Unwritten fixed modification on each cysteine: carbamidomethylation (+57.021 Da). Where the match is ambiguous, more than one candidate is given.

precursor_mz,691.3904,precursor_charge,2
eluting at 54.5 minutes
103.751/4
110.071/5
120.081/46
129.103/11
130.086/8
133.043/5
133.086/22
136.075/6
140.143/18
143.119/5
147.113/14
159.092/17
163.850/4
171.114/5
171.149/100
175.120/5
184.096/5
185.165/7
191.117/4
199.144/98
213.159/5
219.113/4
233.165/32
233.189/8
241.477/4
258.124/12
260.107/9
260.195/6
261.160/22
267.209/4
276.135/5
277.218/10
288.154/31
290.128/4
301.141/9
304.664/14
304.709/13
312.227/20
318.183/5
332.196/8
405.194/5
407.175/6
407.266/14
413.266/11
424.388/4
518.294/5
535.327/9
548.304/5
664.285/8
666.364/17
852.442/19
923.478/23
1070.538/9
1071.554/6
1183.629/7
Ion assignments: 147.11 is y1, 260.20 is y2, 407.27 is y3, 535.33 is y4, 666.36 is y5, 852.44 is y6, 923.48 is y7, 1070.54 is y8, 1183.63 is y9, 199.14 is b2, 312.23 is b3, 129.10 is y1-H2O, 130.09 is y1-NH3, 518.29 is y4-NH3, 171.15 is a2, 185.17 is internal VL-CO, 191.12 is internal FA-CO, 213.16 is internal VL, 219.11 is internal FA, 233.17 is internal LF-CO, 258.12 is internal AW, 260.11 is internal MQ, 261.16 is internal LF, 276.14 is internal QF, 332.20 is internal LFA, 405.19 is internal FAW, 407.18 is internal MQF, 120.08 is imm(F), 159.09 is imm(W)
Possible peptides:
#1 VVLFAWMQFLK, probability 99%
Calculated mass: 1380.7628 Da
Share of listed intensity explained: 71%
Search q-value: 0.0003
Precursor neutral mass: 1380.766 Da

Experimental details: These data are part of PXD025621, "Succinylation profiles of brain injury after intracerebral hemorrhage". In terms of species, the sample is from Mus musculus. Experimental condition: strain: C57BL/6; material: brain tissue; treatment: sham (saline injection); time: 3 days after surgery; extract: succinyllysine-enriched peptides. Digest: trypsin. Note that the data were acquired on Q Exactive HF with HCD fragmentation.